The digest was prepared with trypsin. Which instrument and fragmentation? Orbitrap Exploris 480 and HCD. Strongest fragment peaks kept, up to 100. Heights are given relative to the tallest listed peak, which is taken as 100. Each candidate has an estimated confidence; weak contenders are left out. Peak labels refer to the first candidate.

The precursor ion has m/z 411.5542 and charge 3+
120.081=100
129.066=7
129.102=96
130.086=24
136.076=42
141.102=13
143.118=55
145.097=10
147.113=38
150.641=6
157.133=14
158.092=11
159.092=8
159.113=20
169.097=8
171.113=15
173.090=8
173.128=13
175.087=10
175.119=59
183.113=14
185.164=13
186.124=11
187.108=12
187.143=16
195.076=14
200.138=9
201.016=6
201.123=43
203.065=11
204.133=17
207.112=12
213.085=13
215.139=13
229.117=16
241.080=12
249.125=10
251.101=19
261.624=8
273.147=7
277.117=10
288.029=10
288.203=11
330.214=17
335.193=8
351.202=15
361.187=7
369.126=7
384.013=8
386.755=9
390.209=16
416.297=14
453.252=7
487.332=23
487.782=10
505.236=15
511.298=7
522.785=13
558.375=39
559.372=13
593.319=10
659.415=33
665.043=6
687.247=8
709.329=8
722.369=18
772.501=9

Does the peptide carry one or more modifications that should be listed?
No.

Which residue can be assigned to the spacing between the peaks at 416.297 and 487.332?
The peaks are 71.035 apart, matching alanine (A) with residue mass 71.037.

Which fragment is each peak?
158.092 (y_1-NH3), 175.119 (y_1), 200.138 (y_3-NH3++), 241.080 (b_2-H2O), 330.214 (y_6++), 386.755 (y_7++), 416.297 (y_3), 487.332 (y_4), 487.782 (y_9++), 558.375 (y_5), 659.415 (y_6), 772.501 (y_7)

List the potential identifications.
- EESDLTAALKR: 0.99

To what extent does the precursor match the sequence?
Computed m/z 411.5542, giving 0.0 ppm error.

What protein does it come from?
NADPH-dependent oxidoreductase 2-alkenal reductase (AER, Q39172), residues 210 to 220; number of other genes with the same peptide: 1.

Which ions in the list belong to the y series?
y1, y3, y4, y5, y6, y7 and y9.